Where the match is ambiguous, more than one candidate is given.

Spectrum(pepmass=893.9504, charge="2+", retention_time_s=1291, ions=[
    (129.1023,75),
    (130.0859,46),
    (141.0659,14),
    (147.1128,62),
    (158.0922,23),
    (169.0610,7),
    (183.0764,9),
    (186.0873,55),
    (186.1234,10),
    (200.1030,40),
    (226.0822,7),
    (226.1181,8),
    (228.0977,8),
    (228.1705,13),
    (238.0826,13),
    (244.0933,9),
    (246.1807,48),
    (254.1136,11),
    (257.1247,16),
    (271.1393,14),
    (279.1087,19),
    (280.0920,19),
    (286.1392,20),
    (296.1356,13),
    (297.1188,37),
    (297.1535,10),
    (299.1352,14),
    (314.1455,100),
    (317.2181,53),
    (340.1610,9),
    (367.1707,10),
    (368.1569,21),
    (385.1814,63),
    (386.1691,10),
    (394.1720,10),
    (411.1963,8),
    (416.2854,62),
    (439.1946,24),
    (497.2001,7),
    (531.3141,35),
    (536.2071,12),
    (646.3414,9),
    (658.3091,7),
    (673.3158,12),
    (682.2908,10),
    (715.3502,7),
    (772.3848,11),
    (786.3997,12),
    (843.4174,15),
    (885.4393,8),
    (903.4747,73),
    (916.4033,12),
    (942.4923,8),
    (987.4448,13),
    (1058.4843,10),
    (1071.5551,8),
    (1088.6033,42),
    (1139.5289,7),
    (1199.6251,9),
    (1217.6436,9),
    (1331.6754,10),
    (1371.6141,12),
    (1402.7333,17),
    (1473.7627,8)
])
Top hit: NAQAANEGKGSLDDVAVK 99%
Modifications: none
Molecular formula: C73H123N23O29
Calculated monoisotopic mass: 1785.8857 Da
Error: +0.3 ppm
Matched intensity: 79%
Bonds covered: 13 of 17
From protein: Oligopeptide-binding protein oppA (oppA, A0A0B6AJB9)
Taxon: Priestia megaterium
Neutral mass: 1785.886 Da
Labelled peaks: 147.11 y(1) +K; 246.18 y(2) +V; 317.22 y(3) +A; 416.29 y(4) +V; 531.31 y(5) +D; 646.34 y(6) +D; 903.47 y(9) +GSL; 1088.60 y(11) +GK; 1217.64 y(12) +E; 1331.68 y(13) +N; 1402.73 y(14) +A; 1473.76 y(15) +A; 186.09 b(2) +NA; 314.15 b(3) +Q; 385.18 b(4) +A; 1371.61 b(14); 129.10 y(1)-H2O; 130.09 y(1)-NH3; 228.17 y(2)-H2O; 1071.56 y(11)-NH3; 1199.63 y(12)-H2O; 169.06 b(2)-NH3; 296.14 b(3)-H2O; 297.12 b(3)-NH3; 367.17 b(4)-H2O; 368.16 b(4)-NH3; 439.19 b(5)-NH3; 682.29 b(7)-NH3; 158.09 a(2); 885.44 parent-NH3++; 186.12 int(GK); 200.10 int(AQ); 226.08 int(NE-H2O); 244.09 int(NE); 257.12 int(AAN); 271.14 int(AQA); 286.14 int(DVA); 386.17 int(AANE)

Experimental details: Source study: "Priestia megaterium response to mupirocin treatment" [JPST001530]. The material is from Priestia megaterium NBRC 15308 = ATCC 14581. Sample conditions: strain: NBRC 15308 (ATCC 14581). Digestion protease: trypsin. Run on Q Exactive.